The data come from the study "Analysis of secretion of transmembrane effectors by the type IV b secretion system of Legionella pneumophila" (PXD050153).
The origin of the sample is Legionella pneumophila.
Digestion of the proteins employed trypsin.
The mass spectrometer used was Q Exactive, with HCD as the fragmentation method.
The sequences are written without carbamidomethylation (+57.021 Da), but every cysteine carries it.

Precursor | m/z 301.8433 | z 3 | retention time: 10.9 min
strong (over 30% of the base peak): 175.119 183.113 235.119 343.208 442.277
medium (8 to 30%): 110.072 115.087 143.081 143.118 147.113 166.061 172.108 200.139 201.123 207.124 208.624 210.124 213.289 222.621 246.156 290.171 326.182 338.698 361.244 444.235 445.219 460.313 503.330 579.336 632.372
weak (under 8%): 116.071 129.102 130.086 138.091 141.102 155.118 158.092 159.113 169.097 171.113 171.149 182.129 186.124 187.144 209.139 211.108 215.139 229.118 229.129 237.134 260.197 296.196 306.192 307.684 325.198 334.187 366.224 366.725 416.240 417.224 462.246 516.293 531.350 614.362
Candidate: QVPHVPAR [very strong, 99%]
Modifications: none
Formula: C40H66N14O10
Calculated monoisotopic mass: 902.5086 Da
Precursor error: -0.6 ppm
Matched intensity: 58%
Neutral mass: 902.508 Da
Peak identities: 175.119 (y1); 246.156 (y2); 343.208 (y3); 172.108 (y3++); 442.277 (y4); 579.336 (y5); 290.171 (y5++); 338.698 (y6++); 462.246 (b4); 158.092 (y1-NH3); 229.129 (y2-NH3); 325.198 (y3-H2O); 326.182 (y3-NH3); 210.124 (b2-H2O); 211.108 (b2-NH3); 444.235 (b4-H2O); 445.219 (b4-NH3); 222.621 (b4-H2O++); 200.139 (a2); 141.102 (PA-CO internal); 169.097 (PA internal); 207.124 (PH-CO internal); 209.139 (HV-CO internal); 235.119 (PH internal); 237.134 (HV internal); 334.187 (VPH internal); 110.072 (imm. H)